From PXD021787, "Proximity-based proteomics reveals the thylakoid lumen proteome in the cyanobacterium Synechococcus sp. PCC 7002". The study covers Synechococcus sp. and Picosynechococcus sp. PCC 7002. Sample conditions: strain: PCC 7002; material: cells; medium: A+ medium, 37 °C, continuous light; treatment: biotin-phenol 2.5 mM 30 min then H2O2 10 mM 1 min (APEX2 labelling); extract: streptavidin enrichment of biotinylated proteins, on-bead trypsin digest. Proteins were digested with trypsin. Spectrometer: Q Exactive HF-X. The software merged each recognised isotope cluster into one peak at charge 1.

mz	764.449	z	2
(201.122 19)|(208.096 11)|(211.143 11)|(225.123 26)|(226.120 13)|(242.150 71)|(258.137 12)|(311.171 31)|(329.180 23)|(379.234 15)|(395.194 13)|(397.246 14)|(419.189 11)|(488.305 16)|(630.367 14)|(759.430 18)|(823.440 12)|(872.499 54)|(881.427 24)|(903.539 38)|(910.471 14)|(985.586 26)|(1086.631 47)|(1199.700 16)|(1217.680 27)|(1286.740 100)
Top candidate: LQSLTLLEAAELVK [fairly confident, 90%]
Chemical formula: C69H122N16O22; Calculated mass: 1526.8920 Da; Explained intensity: 68%; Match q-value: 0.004; Observed mass: 1526.883 Da; Stretches of unproven order: L1-Q2, E11-K14
Fragment assignments: y_12 at 1286.740; b_2 at 242.150; y_8 at 872.499; y_10 at 1086.631; b_3-H2O at 311.171; y_9 at 985.586; b_2-NH3 at 225.123; b_3 at 329.180; SL internal at 201.122; y_7 at 759.430; y_4 at 488.305; y_11 at 1199.700; y_6 at 630.367